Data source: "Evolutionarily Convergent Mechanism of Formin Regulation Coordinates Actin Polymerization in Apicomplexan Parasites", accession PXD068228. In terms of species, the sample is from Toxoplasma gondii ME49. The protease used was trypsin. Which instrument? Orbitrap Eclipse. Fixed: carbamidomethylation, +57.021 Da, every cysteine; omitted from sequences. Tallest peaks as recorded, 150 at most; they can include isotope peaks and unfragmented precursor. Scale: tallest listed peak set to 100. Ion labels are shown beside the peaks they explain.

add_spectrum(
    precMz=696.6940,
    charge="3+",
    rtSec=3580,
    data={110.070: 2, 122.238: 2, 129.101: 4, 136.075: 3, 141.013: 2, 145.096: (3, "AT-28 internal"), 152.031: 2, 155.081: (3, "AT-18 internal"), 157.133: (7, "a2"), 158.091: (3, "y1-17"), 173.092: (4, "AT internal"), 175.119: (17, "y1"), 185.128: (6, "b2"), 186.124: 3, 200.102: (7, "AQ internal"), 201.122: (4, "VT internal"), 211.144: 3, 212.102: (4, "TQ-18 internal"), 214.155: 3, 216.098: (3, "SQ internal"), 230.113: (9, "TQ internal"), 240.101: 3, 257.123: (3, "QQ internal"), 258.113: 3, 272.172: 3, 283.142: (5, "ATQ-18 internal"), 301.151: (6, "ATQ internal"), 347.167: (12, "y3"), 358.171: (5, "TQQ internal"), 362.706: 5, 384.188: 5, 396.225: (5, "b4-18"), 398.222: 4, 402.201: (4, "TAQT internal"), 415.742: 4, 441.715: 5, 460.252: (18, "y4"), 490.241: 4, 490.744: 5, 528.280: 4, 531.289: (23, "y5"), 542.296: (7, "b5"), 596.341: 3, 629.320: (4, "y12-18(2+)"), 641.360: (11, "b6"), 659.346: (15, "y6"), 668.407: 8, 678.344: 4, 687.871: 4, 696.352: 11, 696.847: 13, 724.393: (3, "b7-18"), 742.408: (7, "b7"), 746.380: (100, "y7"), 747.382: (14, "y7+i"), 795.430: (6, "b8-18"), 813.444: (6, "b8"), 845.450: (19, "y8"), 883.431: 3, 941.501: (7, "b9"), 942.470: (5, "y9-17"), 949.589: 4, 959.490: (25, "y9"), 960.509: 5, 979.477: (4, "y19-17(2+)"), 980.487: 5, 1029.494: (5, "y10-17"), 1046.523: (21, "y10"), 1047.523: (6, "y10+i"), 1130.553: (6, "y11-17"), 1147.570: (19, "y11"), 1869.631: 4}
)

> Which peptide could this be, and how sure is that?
{"LATQQVTAQTSNVSQALGDR": "almost certain"}

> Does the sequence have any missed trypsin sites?
There are none.

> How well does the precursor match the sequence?
Taking 696.6942 as the calculated m/z, the error equals -0.3 ppm.